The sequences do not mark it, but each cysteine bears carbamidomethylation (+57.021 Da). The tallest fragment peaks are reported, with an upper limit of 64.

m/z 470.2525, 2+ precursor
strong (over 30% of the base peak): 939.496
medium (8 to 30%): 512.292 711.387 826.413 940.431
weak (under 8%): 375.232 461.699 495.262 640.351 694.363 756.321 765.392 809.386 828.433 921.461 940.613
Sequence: IDAQHK[Lactyl]R - 0.75; else other - 0.25
What each peak is: 375.23 y2; 495.26 y3-NH3; 512.29 y3; 640.35 y4; 694.36 y5-NH3; 711.39 y5; 765.39 b6; 809.39 y6-NH3; 826.41 y6; 939.50 p

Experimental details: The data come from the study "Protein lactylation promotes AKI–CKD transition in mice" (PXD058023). The biological source of the sample is Mus musculus. Sample conditions: material: kidney. Proteins were proteolysed with trypsin. Instrument: timsTOF Pro. Processing: isotope clusters collapsed and converted to charge 1; other peaks left as measured.